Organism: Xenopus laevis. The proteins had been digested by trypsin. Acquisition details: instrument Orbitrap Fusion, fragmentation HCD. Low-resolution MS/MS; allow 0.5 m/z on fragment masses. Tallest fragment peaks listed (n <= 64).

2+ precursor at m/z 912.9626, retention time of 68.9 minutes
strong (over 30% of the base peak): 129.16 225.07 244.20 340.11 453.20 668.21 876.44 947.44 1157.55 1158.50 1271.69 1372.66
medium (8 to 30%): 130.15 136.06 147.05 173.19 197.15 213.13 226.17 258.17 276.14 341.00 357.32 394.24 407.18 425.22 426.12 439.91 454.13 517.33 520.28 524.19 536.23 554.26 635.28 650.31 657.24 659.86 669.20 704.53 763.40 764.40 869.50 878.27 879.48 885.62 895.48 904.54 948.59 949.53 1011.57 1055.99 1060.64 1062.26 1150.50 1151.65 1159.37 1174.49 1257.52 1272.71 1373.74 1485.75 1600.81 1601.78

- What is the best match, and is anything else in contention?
  1. SHDITNPLALQDLMEK (almost certain)

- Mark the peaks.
  y1 = 147.05 | y2 = 276.14 | y3 = 407.18 | y4 = 520.28 | y5 = 635.28 | y6 = 763.40 | y7 = 876.44 | y8 = 947.44 | y9 = 1060.64 | y10 = 1157.55 | y11 = 1271.69 | y12 = 1372.66 | y13 = 1485.75 | y14 = 1600.81 | y15(2+) = 869.50 | b2 = 225.07 | b3 = 340.11 | b4 = 453.20 | b5 = 554.26 | b6 = 668.21 | b8 = 878.27 | b8(2+) = 439.91 | b9 = 949.53 | y1-H2O = 129.16 | y2-H2O = 258.17 | b5-H2O = 536.23 | b6-H2O = 650.31 | a2 = 197.15 | a4 = 425.22 | b4+i = 454.13 | b6+i = 669.20 | y8+i = 948.59 | y10+i = 1158.50 | y11+i = 1272.71 | y12+i = 1373.74 | y14+i = 1601.78

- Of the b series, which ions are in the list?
  b2, b3, b4, b5, b6, b8 and b9.

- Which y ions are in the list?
  y1, y2, y3, y4, y5, y6, y7, y8, y9, y10, y11, y12, y13, y14 and y15.

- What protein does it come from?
  Protein transport protein Sec31A (XELAEV_18037117mg, A0A974CBZ2), residues 707 to 722 (other genes whose proteins hold it: 2).